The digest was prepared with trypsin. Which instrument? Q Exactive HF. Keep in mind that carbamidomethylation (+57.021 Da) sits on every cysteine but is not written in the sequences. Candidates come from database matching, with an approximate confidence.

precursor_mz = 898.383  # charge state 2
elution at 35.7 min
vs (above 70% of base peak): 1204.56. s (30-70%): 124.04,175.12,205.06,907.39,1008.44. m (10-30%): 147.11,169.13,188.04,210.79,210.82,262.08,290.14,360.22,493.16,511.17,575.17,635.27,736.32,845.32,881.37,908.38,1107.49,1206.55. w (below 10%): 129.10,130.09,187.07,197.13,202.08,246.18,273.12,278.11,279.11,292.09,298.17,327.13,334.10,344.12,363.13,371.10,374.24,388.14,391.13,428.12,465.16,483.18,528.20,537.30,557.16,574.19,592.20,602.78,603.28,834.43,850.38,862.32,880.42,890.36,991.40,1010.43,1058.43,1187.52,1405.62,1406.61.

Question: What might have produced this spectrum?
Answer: GM[Oxidation]GESNPVTGNTCDNVK 0.99

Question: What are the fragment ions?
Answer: y1-H2O = 129.10 | y1-NH3 = 130.09 | y1 = 147.11 | int PV-CO = 169.13 | int GE = 187.07 | int PV = 197.13 | int SN = 202.08 | b2 = 205.06 | y2 = 246.18 | b3 = 262.08 | int TGN = 273.12 | int PVT = 298.17 | b4-CH4SO = 327.13 | int M[Oxidation]GE = 334.10 | y3 = 360.22 | a4 = 363.13 | int GESN = 388.14 | b4 = 391.13 | b6-CH4SO = 528.20 | b6-H2O = 574.19 | b6-NH3 = 575.17 | b6 = 592.20 | y11^2+ = 602.78 | y5 = 635.27 | y6 = 736.32 | y7 = 850.38 | y8-NH3 = 890.36 | y8 = 907.39 | y9-NH3 = 991.40 | y9 = 1008.44 | y10 = 1107.49 | y11-NH3 = 1187.52 | y11 = 1204.56 | y13 = 1405.62

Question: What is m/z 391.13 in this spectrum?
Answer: At m/z 391.13 the ion is b4, which denotes the first 4 residues (GMGE), charge 1+.

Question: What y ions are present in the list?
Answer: y1, y2, y3, y5, y6, y7, y8, y9, y10, y11 and y13.